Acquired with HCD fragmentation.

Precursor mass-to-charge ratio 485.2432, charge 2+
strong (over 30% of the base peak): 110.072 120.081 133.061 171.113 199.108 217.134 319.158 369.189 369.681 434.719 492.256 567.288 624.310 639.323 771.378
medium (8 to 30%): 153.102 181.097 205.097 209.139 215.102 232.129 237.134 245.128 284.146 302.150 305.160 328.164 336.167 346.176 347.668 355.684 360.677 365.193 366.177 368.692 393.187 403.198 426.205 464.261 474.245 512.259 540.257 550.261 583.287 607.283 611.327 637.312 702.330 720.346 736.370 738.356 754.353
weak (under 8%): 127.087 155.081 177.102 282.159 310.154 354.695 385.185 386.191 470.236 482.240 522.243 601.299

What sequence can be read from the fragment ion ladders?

In neutral form, the 2+ precursor at m/z 485.2432 has a mass of 968.472 Da.

Start at 19.018 (water plus a proton) and follow the y series from the C-terminus:
y1 133.061: +114.043 = N
y2 232.129: +99.068 = V
y3 369.189: +137.060 = H
y4 470.236: +101.047 = T
y5 567.288: +97.052 = P
y6 624.310: +57.022 = G
y7 771.378: +147.068 = F
What is left from the last y ion to MH+: 198.10 = a gap, perhaps P + T

b series | from N-terminus | start H+ (1.007):
b2 199.108: +198.101 = a gap, perhaps P + T
b3 346.176: +147.068 = F
b4 403.198: +57.022 = G
b6 601.299: +198.101 = a gap, perhaps P + T
b7 738.356: +137.057 = H
Gap between the last b ion and the whole peptide (MH+, less water): 213.11 = a gap, perhaps G + R, or N + V

These singly charged ions give only part of the sequence: {198.101}FGPTHVN.

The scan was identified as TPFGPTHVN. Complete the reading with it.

198.101: TP, 198.100 by calculation
The peptide's calculated mass is 968.472 Da.

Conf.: secure
What each peak is:
m/z 110.072: imm. H
m/z 120.081: imm. F
m/z 127.087: internal-GP-CO
m/z 133.061: y1+
m/z 155.081: internal-GP
m/z 171.113: a2+
m/z 177.102: internal-FG-CO
m/z 181.097: b2-H2O+
m/z 199.108: b2+
m/z 205.097: internal-FG
m/z 209.139: internal-HV-CO
m/z 215.102: y2-NH3+
m/z 217.134: internal-PF-CO
m/z 232.129: y2+
m/z 237.134: internal-HV
m/z 245.128: internal-PF
m/z 284.146: y5++
m/z 302.150: internal-PFG
m/z 328.164: b3-H2O+
m/z 336.167: internal-PTH
m/z 346.176: b3+
m/z 360.677: b7-H2O++
m/z 369.189: y3+
m/z 369.681: b7++
m/z 385.185: b4-H2O+
m/z 386.191: y7++
m/z 393.187: internal-GPTH
m/z 403.198: b4+
m/z 426.205: y8-NH3++
m/z 434.719: y8++
m/z 470.236: y4+
m/z 482.240: b5-H2O+
m/z 550.261: y5-NH3+
m/z 567.288: y5+
m/z 583.287: b6-H2O+
m/z 601.299: b6+
m/z 607.283: y6-NH3+
m/z 624.310: y6+
m/z 637.312: internal-PFGPTH
m/z 720.346: b7-H2O+
m/z 738.356: b7+
m/z 754.353: y7-NH3+
m/z 771.378: y7+